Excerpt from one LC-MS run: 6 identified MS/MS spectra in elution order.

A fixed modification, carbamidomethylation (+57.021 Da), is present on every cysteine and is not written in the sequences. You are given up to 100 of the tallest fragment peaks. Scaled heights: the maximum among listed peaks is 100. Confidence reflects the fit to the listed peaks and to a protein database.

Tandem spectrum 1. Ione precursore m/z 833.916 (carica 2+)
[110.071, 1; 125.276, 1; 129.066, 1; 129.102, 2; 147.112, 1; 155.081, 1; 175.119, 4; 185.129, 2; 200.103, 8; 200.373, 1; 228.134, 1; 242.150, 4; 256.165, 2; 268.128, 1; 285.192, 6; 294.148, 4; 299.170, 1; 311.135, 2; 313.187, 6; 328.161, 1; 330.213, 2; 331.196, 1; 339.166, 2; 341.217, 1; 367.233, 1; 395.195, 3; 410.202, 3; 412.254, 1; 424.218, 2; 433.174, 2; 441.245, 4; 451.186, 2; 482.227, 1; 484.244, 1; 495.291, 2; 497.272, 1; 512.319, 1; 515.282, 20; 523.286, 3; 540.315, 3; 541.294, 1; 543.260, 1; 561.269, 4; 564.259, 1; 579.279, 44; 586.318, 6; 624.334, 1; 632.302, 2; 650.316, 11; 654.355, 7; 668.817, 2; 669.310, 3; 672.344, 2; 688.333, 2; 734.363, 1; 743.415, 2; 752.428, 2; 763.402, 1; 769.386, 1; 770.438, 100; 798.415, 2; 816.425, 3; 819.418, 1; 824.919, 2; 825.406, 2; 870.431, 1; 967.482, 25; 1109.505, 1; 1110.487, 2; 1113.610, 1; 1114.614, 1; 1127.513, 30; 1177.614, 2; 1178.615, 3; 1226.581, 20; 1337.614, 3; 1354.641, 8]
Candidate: AGALQVCPTDSYTKR - 99%
Share of listed intensity explained: 37%
Source protein: Talin-2 (TLN2, Q9Y4G6)
Organism: Homo sapiens
Residues whose order the peaks leave open: A1-G2, S11-K14
Matched peaks:
m/z 129.066: b(2)+
m/z 175.119: y(1)+
m/z 200.103: b(3)+
m/z 242.150: int GAL
m/z 285.192: a(4)+
m/z 313.187: b(4)+
m/z 341.217: int LQV
m/z 412.254: int ALQV
m/z 424.218: b(5)-NH3+
m/z 441.245: b(5)+
m/z 484.244: y(8)++
m/z 512.319: a(6)+
m/z 523.286: b(6)-NH3+
m/z 540.315: b(6)+
m/z 564.259: y(9)++
m/z 654.355: y(5)+
m/z 668.817: y(11)-H2O++
m/z 669.310: y(11)-NH3++
m/z 734.363: y(12)++
m/z 769.386: y(6)+
m/z 825.406: precursor-NH3++
m/z 870.431: y(7)+
m/z 967.482: y(8)+
m/z 1109.505: y(9)-H2O+
m/z 1110.487: y(9)-NH3+
m/z 1127.513: y(9)+
m/z 1226.581: y(10)+
m/z 1337.614: y(11)-NH3+
m/z 1354.641: y(11)+

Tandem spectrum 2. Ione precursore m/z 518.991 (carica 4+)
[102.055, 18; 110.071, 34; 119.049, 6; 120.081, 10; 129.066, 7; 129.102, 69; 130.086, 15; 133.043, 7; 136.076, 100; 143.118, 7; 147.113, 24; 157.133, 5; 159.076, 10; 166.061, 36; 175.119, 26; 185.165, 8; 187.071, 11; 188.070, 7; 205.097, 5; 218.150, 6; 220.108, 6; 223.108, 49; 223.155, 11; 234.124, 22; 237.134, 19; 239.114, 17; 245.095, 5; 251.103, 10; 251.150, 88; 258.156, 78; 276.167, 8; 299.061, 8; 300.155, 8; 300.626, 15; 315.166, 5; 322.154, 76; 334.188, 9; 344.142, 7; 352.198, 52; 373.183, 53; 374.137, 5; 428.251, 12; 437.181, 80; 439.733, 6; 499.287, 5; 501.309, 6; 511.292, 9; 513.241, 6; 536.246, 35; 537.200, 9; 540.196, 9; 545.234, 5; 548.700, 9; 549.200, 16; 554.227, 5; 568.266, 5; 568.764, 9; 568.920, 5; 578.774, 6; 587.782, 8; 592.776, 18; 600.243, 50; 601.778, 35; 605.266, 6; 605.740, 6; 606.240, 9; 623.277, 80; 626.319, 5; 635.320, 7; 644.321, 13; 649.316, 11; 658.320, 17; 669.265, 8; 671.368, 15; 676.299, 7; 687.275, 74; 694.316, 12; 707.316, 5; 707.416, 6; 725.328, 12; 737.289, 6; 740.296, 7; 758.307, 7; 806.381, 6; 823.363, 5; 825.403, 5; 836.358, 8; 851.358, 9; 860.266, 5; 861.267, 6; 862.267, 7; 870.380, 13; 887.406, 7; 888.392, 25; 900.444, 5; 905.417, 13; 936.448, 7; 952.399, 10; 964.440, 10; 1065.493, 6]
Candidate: IHTPM[+15.9949]EYKGELASYDM[+15.9949]R - 99%
Share of listed intensity explained: 68%
Source protein: Isocitrate dehydrogenase [NAD] subunit beta, mitochondrial (IDH3B, O43837)
Organism: Homo sapiens
Residues whose order the peaks leave open: I1-H2, P4-E6, K8-E10
Matched peaks:
m/z 102.055: Imm-E
m/z 110.071: Imm-H
m/z 136.076: Imm-Y
m/z 159.076: int AS
m/z 175.119: y(1)+
m/z 187.071: int GE
m/z 223.108: int SY-CO
m/z 223.155: a(2)+
m/z 239.114: int HT
m/z 245.095: int PM[+15.9949]
m/z 251.103: int SY
m/z 251.150: b(2)+
m/z 258.156: y(2)-CH4SO+
m/z 300.155: int GEL
m/z 300.626: y(4)++
m/z 315.166: int KGE
m/z 322.154: y(2)+
m/z 334.188: b(3)-H2O+
m/z 344.142: y(5)++
m/z 352.198: b(3)+
m/z 373.183: y(3)-CH4SO+
m/z 374.137: int PM[+15.9949]E
m/z 428.251: int KGEL
m/z 437.181: y(3)+
m/z 536.246: y(4)-CH4SO+
m/z 537.200: int PM[+15.9949]EY
m/z 592.776: b(10)-H2O++
m/z 600.243: y(4)+
m/z 601.778: b(10)++
m/z 623.277: y(5)-CH4SO+
m/z 649.316: b(11)-H2O++
m/z 658.320: b(11)++
m/z 669.265: y(5)-H2O+
m/z 687.275: y(5)+
m/z 694.316: y(6)-CH4SO+
m/z 707.316: b(6)-H2O+
m/z 725.328: b(6)+
m/z 740.296: y(6)-H2O+
m/z 758.307: y(6)+
m/z 870.380: b(7)-H2O+
m/z 888.392: b(7)+

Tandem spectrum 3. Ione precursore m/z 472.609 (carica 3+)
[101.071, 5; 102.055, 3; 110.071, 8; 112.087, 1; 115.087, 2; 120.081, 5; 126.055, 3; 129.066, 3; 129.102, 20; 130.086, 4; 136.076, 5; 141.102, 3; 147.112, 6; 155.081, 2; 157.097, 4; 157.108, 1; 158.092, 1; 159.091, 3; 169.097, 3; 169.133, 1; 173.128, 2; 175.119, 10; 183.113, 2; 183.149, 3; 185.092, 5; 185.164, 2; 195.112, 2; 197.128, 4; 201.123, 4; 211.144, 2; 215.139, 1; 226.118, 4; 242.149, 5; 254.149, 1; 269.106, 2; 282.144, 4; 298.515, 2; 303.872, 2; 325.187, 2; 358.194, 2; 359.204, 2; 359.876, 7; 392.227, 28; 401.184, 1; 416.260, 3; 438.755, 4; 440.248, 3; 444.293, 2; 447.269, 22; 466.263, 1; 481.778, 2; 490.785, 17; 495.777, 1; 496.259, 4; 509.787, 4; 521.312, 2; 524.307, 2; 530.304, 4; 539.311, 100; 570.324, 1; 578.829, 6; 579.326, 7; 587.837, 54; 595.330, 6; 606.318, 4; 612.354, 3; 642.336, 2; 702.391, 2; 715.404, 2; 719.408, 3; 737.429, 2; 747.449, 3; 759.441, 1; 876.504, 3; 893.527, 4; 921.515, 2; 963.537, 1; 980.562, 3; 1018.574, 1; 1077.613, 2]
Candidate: GALPPSPALPRPSR - 99%
Share of listed intensity explained: 69%
Source protein: Synaptopodin (SYNPO, Q8N3V7)
Organism: Homo sapiens
Residues whose order the peaks leave open: G1-A2, P7-L9, P10-R11, P12-S13
Matched peaks:
m/z 101.071: a(2)+
m/z 112.087: Imm-R-NH3
m/z 129.066: b(2)+
m/z 141.102: int PA-CO
m/z 157.097: int PS-CO
m/z 157.108: y(1)-H2O+
m/z 158.092: y(1)-NH3+
m/z 169.097: int PA
m/z 175.119: y(1)+
m/z 183.149: int LP-CO
m/z 185.092: int PS
m/z 195.112: int PP
m/z 211.144: int LP
m/z 242.149: b(3)+
m/z 282.144: int PPS
m/z 359.204: y(3)+
m/z 392.227: y(11)+++
m/z 438.755: y(8)-NH3++
m/z 447.269: y(8)++
m/z 466.263: int PSPAL
m/z 481.778: y(9)-H2O++
m/z 490.785: y(9)++
m/z 530.304: y(10)-H2O++
m/z 539.311: y(10)++
m/z 578.829: y(11)-H2O++
m/z 579.326: y(11)-NH3++
m/z 587.837: y(11)++
m/z 595.330: y(5)-NH3+
m/z 612.354: y(5)+
m/z 876.504: y(8)-NH3+
m/z 893.527: y(8)+
m/z 963.537: y(9)-NH3+
m/z 980.562: y(9)+
m/z 1077.613: y(10)+

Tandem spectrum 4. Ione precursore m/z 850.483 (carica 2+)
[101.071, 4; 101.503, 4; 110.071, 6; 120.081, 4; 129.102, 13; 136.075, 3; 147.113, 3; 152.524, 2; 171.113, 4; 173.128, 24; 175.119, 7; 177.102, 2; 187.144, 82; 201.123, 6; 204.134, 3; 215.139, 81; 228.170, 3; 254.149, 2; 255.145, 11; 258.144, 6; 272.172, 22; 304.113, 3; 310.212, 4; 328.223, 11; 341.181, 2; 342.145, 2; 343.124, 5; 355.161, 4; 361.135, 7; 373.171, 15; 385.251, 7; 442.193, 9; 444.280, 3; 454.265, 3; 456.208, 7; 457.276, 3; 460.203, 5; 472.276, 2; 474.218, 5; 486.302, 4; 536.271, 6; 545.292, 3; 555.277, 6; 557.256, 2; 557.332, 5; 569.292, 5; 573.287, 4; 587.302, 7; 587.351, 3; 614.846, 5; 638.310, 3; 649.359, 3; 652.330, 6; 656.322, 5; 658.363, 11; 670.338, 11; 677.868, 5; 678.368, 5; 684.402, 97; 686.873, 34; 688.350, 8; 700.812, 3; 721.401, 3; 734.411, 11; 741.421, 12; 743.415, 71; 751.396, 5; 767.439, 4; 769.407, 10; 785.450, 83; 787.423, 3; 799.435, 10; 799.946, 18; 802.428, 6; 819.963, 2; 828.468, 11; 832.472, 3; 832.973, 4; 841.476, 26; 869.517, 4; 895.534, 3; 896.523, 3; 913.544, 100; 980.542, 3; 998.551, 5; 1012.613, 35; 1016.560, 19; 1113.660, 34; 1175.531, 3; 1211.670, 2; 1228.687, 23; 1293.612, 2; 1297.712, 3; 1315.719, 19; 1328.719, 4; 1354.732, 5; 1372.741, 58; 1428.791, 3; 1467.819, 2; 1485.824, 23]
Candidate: TLLGSDTVKTPTTLPR - 99%
Share of listed intensity explained: 82%
Source protein: Muscular LMNA-interacting protein (MLIP, Q5VWP3)
Organism: Homo sapiens
Residues whose order the peaks leave open: T1-L2, G4-S5
Matched peaks:
m/z 171.113: int LG
m/z 173.128: int TV-CO
m/z 175.119: y(1)+
m/z 187.144: a(2)+
m/z 201.123: int TV
m/z 215.139: b(2)+
m/z 228.170: int VK
m/z 255.145: y(2)-NH3+
m/z 258.144: int LGS
m/z 272.172: y(2)+
m/z 304.113: int SDT
m/z 310.212: b(3)-H2O+
m/z 328.223: b(3)+
m/z 361.135: int GSDT
m/z 373.171: int LGSD
m/z 444.280: a(5)+
m/z 454.265: b(5)-H2O+
m/z 457.276: y(8)++
m/z 472.276: b(5)+
m/z 486.302: y(4)+
m/z 557.332: y(10)++
m/z 569.292: b(6)-H2O+
m/z 587.302: b(6)+
m/z 587.351: y(5)+
m/z 614.846: y(11)++
m/z 649.359: b(13)-H2O++
m/z 658.363: b(13)++
m/z 670.338: b(7)-H2O+
m/z 677.868: y(13)-H2O++
m/z 678.368: y(13)-H2O++ 13C
m/z 684.402: y(6)+
m/z 686.873: y(13)++
m/z 688.350: b(7)+
m/z 734.411: y(14)-H2O++
m/z 743.415: y(14)++
m/z 767.439: y(7)-H2O+
m/z 769.407: b(8)-H2O+
m/z 785.450: y(7)+
m/z 787.423: b(8)+
m/z 841.476: precursor-H2O++
m/z 895.534: y(8)-H2O+
m/z 896.523: y(8)-NH3+
m/z 913.544: y(8)+
m/z 998.551: b(10)-H2O+
m/z 1012.613: y(9)+
m/z 1016.560: b(10)+
m/z 1113.660: y(10)+
m/z 1211.670: y(11)-NH3+
m/z 1228.687: y(11)+
m/z 1315.719: b(13)+
m/z 1354.732: y(13)-H2O+
m/z 1372.741: y(13)+
m/z 1428.791: b(14)+
m/z 1467.819: y(14)-H2O+
m/z 1485.824: y(14)+

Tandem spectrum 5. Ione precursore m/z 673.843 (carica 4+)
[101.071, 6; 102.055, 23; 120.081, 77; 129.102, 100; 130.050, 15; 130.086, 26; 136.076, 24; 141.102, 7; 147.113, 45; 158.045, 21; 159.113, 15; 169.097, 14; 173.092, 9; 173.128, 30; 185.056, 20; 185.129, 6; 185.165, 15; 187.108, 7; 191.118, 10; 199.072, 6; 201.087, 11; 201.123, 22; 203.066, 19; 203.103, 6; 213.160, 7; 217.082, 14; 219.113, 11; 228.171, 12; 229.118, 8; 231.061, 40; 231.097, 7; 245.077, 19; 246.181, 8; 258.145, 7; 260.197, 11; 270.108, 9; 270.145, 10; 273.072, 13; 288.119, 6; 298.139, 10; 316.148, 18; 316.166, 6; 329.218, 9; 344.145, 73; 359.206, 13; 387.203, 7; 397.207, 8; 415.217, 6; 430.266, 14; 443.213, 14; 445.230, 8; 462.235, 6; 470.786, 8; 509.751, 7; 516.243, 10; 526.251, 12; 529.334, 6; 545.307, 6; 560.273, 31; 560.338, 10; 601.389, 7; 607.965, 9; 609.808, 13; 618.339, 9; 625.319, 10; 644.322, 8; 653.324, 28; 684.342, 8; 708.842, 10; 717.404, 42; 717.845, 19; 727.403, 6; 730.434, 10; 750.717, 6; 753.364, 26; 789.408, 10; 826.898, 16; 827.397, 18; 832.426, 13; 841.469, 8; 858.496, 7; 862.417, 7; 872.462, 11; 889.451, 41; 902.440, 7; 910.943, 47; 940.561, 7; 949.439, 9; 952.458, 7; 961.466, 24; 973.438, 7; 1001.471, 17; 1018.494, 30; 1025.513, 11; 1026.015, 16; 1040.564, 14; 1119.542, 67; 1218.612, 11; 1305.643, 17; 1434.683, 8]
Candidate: DDLVTVKTPAFAESVTEGDVRWEK - 99%
Share of listed intensity explained: 82%
Source protein: Dihydrolipoyllysine-residue succinyltransferase component of 2-oxoglutarate dehydrogenase complex, mitochondrial (DLST, P36957)
Organism: Homo sapiens
Residues whose order the peaks leave open: T5-V6, W22-E23
Matched peaks:
m/z 102.055: Imm-E
m/z 120.081: Imm-F
m/z 129.102: y(1)-H2O+
m/z 130.086: y(1)-NH3+
m/z 141.102: int PA-CO
m/z 147.113: y(1)+
m/z 159.113: int SV-CO
m/z 169.097: int PA
m/z 173.092: int AE-CO
m/z 173.128: int VT-CO
m/z 185.165: int LV-CO
m/z 187.108: int SV
m/z 191.118: int AF-CO
m/z 199.072: int ES-H2O
m/z 201.087: int AE
m/z 201.123: int VT
m/z 203.066: a(2)+
m/z 203.103: int TE-CO
m/z 213.160: int LV
m/z 217.082: int ES
m/z 219.113: int AF
m/z 228.171: int VK
m/z 229.118: int DL
m/z 231.061: b(2)+
m/z 231.097: int TE
m/z 258.145: y(2)-H2O+
m/z 270.108: int AES-H2O
m/z 270.145: int TPA
m/z 288.119: int AES
m/z 316.148: a(3)+
m/z 316.166: int PAF
m/z 329.218: int TVK
m/z 344.145: b(3)+
m/z 359.206: y(5)++
m/z 387.203: int PAFA
m/z 415.217: a(4)+
m/z 430.266: int TVKT
m/z 443.213: b(4)+
m/z 445.230: y(7)++
m/z 462.235: y(3)+
m/z 509.751: y(8)++
m/z 516.243: int PAFAE
m/z 526.251: b(5)-H2O+
m/z 560.273: y(9)++
m/z 609.808: y(10)++
m/z 618.339: y(4)+
m/z 625.319: b(6)-H2O+
m/z 644.322: y(11)-H2O++
m/z 653.324: y(11)++
m/z 708.842: y(12)-H2O++
m/z 717.404: y(5)+
m/z 717.845: y(12)++
m/z 750.717: y(20)+++
m/z 753.364: y(13)++
m/z 826.898: y(14)++
m/z 827.397: y(14)++ 13C
m/z 832.426: y(6)+
m/z 862.417: y(15)++
m/z 889.451: y(7)+
m/z 910.943: y(16)++
m/z 952.458: y(17)-H2O++
m/z 961.466: y(17)++
m/z 1001.471: y(8)-NH3+
m/z 1018.494: y(8)+
m/z 1025.513: y(18)++
m/z 1026.015: y(18)++ 13C
m/z 1040.564: b(10)+
m/z 1119.542: y(9)+
m/z 1218.612: y(10)+
m/z 1305.643: y(11)+
m/z 1434.683: y(12)+

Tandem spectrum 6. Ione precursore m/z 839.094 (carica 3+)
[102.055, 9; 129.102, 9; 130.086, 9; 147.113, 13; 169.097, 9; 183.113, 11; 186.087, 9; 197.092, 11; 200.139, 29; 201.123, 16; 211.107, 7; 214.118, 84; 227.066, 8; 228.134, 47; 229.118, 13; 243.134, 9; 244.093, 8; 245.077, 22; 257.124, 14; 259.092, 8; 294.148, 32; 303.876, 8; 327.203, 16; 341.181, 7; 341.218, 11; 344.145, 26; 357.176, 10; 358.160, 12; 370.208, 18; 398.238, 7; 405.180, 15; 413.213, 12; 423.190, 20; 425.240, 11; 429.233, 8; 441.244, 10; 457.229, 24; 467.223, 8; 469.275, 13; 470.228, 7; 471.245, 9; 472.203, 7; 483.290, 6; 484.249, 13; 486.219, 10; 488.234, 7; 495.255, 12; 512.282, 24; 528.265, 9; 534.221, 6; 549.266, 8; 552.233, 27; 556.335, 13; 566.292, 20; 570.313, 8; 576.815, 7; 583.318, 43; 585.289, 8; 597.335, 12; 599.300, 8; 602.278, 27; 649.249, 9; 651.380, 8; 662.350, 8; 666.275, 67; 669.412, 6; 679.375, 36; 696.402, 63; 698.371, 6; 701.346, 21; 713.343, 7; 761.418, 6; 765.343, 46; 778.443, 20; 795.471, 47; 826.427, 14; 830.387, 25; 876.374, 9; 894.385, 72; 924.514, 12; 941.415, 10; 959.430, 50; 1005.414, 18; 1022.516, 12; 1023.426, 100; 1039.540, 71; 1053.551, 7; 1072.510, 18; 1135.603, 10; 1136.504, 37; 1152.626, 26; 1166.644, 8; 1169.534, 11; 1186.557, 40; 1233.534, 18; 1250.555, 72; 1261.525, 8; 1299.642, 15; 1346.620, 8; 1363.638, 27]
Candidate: VNINAALVEDIINLEEVNEEM[+15.9949]K - 99%
Share of listed intensity explained: 86%
Source protein: Ribosome-recycling factor, mitochondrial (MRRF, Q96E11)
Organism: Homo sapiens
Residues whose order the peaks leave open: V1-N2
Matched peaks:
m/z 102.055: Imm-E
m/z 129.102: y(1)-H2O+
m/z 130.086: y(1)-NH3+
m/z 147.113: y(1)+
m/z 186.087: int NA
m/z 197.092: b(2)-NH3+
m/z 200.139: int NI-CO
m/z 201.123: int VE-CO
m/z 211.107: int VE-H2O
m/z 214.118: b(2)+
m/z 227.066: int ED-H2O
m/z 228.134: int NI
m/z 229.118: int VE
m/z 243.134: int LE
m/z 244.093: int NE
m/z 245.077: int ED
m/z 257.124: int NAA
m/z 259.092: int EE
m/z 294.148: y(2)+
m/z 327.203: b(3)+
m/z 341.218: int IIN
m/z 344.145: int VED
m/z 357.176: int NLE
m/z 358.160: int EDI
m/z 370.208: int INAA
m/z 405.180: y(3)-H2O+
m/z 413.213: int NINA
m/z 423.190: y(3)+
m/z 441.244: b(4)+
m/z 457.229: int LVED
m/z 471.245: int EDII
m/z 472.203: int EEVN
m/z 486.219: int NLEE
m/z 488.234: y(4)-CH4SO+
m/z 495.255: b(5)-NH3+
m/z 512.282: b(5)+
m/z 534.221: y(4)-H2O+
m/z 552.233: y(4)+
m/z 566.292: b(6)-NH3+
m/z 583.318: b(6)+
m/z 602.278: y(5)-CH4SO+
m/z 649.249: y(5)-NH3+
m/z 666.275: y(5)+
m/z 679.375: b(7)-NH3+
m/z 696.402: b(7)+
m/z 701.346: y(6)-CH4SO+
m/z 765.343: y(6)+
m/z 778.443: b(8)-NH3+
m/z 795.471: b(8)+
m/z 830.387: y(7)-CH4SO+
m/z 876.374: y(7)-H2O+
m/z 894.385: y(7)+
m/z 924.514: b(9)+
m/z 959.430: y(8)-CH4SO+
m/z 1005.414: y(8)-H2O+
m/z 1022.516: b(10)-NH3+
m/z 1023.426: y(8)+
m/z 1039.540: b(10)+
m/z 1072.510: y(9)-CH4SO+
m/z 1135.603: b(11)-NH3+
m/z 1136.504: y(9)+
m/z 1152.626: b(11)+
m/z 1186.557: y(10)-CH4SO+
m/z 1233.534: y(10)-NH3+
m/z 1250.555: y(10)+
m/z 1299.642: y(11)-CH4SO+
m/z 1346.620: y(11)-NH3+
m/z 1363.638: y(11)+

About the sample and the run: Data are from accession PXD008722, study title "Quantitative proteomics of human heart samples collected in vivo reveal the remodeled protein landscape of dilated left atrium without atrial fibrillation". Species of origin: Homo sapiens. Recorded for this sample: material: right atrium biopsy; clinical group: mitral valve regurgitation; fraction: 11. Digestion protease: trypsin. MS2 spectra: HCD, acquired on Q Exactive.